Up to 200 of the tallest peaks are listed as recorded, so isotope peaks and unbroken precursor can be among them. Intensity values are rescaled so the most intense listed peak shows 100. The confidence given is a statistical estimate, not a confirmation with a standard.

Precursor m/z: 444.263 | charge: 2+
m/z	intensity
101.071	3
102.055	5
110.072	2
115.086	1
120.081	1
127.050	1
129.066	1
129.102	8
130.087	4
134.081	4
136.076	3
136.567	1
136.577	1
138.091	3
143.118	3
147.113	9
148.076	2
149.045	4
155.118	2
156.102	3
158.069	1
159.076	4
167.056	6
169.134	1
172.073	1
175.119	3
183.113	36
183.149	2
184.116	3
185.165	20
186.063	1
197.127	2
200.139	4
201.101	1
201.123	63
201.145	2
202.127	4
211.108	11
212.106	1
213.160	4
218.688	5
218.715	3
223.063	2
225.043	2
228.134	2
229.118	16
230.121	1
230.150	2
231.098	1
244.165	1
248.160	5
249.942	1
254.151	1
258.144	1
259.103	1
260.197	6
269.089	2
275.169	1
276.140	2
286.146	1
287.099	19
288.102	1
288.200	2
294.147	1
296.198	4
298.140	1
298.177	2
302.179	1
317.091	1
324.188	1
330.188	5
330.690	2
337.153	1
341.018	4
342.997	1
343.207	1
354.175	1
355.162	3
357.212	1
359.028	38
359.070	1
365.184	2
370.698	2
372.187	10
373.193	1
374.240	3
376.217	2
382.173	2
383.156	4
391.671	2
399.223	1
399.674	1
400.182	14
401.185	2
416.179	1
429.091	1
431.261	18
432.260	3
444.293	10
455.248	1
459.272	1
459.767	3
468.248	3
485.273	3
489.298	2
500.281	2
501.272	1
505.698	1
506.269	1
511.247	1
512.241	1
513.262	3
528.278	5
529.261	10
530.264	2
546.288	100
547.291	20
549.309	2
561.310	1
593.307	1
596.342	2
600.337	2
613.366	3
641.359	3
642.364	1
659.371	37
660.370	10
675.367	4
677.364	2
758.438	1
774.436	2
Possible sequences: {"LVE[Carbamidomethyl]LTQK": "toss-up"}
Neutral mass: 886.511 Da
Matched peaks: 101.071: imm. Q; 129.102: y1-H2O; 130.087: y1-NH3; 147.113: y1; 185.165: a2; 213.160: b2; 258.144: y2-NH3; 275.169: y2; 376.217: y3; 399.223: b3; 489.298: y4; 613.366: b5; 675.367: y5; 774.436: y6

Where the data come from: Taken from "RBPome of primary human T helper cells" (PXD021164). Taxon: Homo sapiens. UV crosslinking, oligo-dT capture, RNase A elution, acetone precipitation, urea denaturation, reduction/alkylation, Lys-C/trypsin digestion, C18 StageTip; EASY-nLC 1000, 50 cm C18 column, 100-min gradient, Q Exactive HF-X, DDA top 12 HCD, positive mode. Experimental condition: material: CD4+ T helper cells (TH0 culture); treatment: UV crosslinking; extract: oligo-dT RNA interactome capture eluate, RNase treated. The protein sample was treated with trypsin for digestion. Peptide fragmentation: HCD.